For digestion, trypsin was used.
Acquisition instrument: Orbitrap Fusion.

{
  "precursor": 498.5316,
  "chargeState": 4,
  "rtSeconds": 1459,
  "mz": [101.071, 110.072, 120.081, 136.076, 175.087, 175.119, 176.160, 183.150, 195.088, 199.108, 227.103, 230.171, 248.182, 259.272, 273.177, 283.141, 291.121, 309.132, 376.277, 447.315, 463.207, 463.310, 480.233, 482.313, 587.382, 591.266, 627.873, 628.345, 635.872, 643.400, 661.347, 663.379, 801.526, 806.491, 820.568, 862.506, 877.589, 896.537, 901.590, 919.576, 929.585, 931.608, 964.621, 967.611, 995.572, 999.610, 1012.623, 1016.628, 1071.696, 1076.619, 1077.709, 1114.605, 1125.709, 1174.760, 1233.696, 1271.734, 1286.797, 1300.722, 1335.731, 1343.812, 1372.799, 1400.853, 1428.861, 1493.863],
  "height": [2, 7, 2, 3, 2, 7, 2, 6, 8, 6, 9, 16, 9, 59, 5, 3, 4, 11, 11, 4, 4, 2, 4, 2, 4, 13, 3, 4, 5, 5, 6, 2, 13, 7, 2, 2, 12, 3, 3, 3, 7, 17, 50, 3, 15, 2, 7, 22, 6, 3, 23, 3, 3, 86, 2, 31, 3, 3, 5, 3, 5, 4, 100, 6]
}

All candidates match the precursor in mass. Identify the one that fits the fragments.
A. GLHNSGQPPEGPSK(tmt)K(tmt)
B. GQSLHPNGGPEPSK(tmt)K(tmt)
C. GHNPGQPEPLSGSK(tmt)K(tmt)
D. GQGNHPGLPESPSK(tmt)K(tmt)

C
Matches (b and y ions) = 2 for A, 2 for B, 11 for C and 5 for D.

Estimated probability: 0.99
Ion assignments: 101.07 = imm. Q | 110.07 = imm. H | 195.09 = b_2 | 230.17 = tag ion | 283.14 = int. PGQ | 291.12 = b_3-H2O | 309.13 = b_3 | 376.28 = y_1 | 463.21 = b_5 | 591.27 = b_6 | 643.40 = y_8-H2O++ | 820.57 = y_3 | 877.59 = y_4 | 964.62 = y_5 | 1077.71 = y_6 | 1174.76 = y_7 | 1400.85 = y_9